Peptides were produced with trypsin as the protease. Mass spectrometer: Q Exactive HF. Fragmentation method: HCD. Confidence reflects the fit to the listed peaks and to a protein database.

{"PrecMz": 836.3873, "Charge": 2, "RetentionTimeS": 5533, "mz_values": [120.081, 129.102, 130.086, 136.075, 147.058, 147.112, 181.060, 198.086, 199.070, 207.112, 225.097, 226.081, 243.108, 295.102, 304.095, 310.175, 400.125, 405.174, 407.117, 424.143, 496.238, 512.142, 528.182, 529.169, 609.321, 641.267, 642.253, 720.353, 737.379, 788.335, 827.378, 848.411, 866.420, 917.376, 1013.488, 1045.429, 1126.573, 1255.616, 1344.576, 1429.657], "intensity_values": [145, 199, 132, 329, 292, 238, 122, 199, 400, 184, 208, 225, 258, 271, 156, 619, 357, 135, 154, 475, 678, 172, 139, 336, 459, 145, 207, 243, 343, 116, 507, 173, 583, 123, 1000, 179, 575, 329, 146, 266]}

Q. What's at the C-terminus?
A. K = lysine.

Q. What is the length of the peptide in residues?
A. It has 13 residues.

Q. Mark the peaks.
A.
147.11,y1
310.18,y2
496.24,y4
609.32,y5
737.38,y6
866.42,y7
1013.49,y8
1126.57,y9
1255.62,y10
1429.66,y11
243.11,b2
129.10,y1-H2O
130.09,y1-NH3
720.35,y6-NH3
848.41,y7-H2O
225.10,b2-H2O
226.08,b2-NH3
400.13,b3-NH3
528.18,b4-H2O
529.17,b4-NH3
641.27,b5-H2O
642.25,b5-NH3
788.34,b6-H2O
917.38,b7-H2O
1045.43,b8-H2O
1344.58,b11-H2O
827.38,precursor-H2O^2+
304.10,internal C(pam)E
405.17,internal FEQ
120.08,F immonium
136.08,Y immonium

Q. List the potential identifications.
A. QNC(pam)ELFEQLGEYK (0.99)